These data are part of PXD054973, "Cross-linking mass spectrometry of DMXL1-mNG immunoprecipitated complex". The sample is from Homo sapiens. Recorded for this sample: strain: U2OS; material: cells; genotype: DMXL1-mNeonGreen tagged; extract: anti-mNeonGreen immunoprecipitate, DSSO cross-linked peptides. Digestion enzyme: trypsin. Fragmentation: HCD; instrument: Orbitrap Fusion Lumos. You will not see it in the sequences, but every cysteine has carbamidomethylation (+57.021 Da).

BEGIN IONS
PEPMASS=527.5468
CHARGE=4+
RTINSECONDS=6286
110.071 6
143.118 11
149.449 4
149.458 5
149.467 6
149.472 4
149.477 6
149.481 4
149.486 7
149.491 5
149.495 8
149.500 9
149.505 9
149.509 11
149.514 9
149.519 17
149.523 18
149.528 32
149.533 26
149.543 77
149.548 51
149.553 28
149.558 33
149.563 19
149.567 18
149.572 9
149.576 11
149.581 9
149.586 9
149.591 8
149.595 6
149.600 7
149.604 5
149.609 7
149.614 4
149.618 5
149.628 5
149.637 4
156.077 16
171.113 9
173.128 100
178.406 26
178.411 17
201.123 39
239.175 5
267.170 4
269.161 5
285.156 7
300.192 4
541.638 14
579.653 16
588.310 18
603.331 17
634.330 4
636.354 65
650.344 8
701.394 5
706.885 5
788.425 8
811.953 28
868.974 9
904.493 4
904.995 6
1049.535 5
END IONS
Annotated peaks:
y1: 156.08
y2: 269.16
y5: 634.33
y9: 1049.54
y11 2+: 650.34
y12 2+: 706.89
y14 2+: 811.95
y14 3+: 541.64
y15 2+: 868.97
y15 3+: 579.65
y16 2+: 904.49
y16 3+: 603.33
y17 3+: 636.35
b2: 201.12
b3: 300.19
a2: 173.13
internal VAN: 285.16
imm H: 110.07
y16 2+ 13C: 905.00
Peptide call: TVVANPLLHLSNLTHDILH
P(correct): 99%
Modifications: none
Calculated monoisotopic mass: 2106.1586 Da
Protein's organism: Homo sapiens
Measured neutral mass: 2106.158 Da
Specificity: one end was not made by the enzyme
Residues whose order the peaks leave open: T1-V2, P6-L7, H9-L10, S11-T14, H15-I17